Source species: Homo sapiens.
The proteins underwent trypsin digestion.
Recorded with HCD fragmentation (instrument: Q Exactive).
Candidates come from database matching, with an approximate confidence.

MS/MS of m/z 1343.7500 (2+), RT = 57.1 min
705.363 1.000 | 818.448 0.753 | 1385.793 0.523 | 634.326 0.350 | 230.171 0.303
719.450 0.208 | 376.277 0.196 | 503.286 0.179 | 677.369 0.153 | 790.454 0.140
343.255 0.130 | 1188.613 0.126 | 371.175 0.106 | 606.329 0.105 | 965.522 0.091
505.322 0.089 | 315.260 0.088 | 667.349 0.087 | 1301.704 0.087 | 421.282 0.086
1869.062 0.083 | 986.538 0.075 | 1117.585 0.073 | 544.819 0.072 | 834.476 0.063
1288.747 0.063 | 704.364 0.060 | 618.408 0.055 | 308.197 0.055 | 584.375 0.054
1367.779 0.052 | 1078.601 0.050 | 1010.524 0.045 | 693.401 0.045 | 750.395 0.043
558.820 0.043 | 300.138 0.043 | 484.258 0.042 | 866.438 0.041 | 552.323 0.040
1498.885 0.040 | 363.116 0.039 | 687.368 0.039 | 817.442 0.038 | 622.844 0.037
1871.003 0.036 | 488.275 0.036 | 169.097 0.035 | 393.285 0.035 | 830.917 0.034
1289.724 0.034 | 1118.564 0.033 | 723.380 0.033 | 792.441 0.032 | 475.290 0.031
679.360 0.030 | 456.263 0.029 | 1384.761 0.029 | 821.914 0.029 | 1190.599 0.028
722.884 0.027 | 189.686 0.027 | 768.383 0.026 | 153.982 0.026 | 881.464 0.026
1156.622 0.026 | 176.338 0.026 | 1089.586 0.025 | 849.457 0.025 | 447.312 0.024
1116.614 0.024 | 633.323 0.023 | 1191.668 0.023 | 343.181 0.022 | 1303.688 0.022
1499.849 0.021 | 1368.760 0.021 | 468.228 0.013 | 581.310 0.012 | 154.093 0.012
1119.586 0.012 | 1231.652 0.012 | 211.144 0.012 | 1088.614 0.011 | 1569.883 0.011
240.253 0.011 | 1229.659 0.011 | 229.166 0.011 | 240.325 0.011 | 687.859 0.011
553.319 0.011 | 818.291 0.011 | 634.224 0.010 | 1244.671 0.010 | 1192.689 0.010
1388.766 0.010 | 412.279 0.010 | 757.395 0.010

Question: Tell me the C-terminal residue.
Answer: Lysine, written K.

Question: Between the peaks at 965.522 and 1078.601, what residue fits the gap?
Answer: gap=113.079; residue=leucine or isoleucine (L/I); residue mass=113.084

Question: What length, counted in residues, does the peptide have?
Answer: Number of residues: 20.

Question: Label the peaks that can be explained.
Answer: 169.097 PA internal, 211.144 IP internal, 230.171 tag ion, 300.138 PAM internal, 308.197 IPP internal, 315.260 a1, 343.255 b1, 363.116 C[Carbamidomethyl]MA internal, 371.175 PAMA internal, 376.277 y1, 421.282 IPPL internal, 475.290 a2, 484.258 PAMAI internal, 503.286 b2, 505.322 y2, 552.323 PPLIM internal, 581.310 PAMAIP internal, 606.329 a3, 618.408 y3, 634.326 b3, 667.349 PPLIMD internal, 677.369 a4, 693.401 y10(2+), 705.363 b4, 719.450 y4, 790.454 a5, 817.442 y5-NH3, 818.448 b5, 834.476 y5, 965.522 y6, 986.538 b7, 1078.601 y7, 1089.586 a8, 1117.585 b8, 1188.613 b9, 1288.747 y9, 1301.704 b10, 1367.779 y10-H2O, 1368.760 y10-NH3, 1385.793 y10, 1498.885 y11, 1869.062 y15

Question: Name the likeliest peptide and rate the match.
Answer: [TMT6plex]-IC[Carbamidomethyl]MAIPAMAIPPLIMDTLEK[TMT6plex], high

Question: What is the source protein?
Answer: Sideroflexin-3 (SFXN3, Q9BWM7), residues 233 to 252.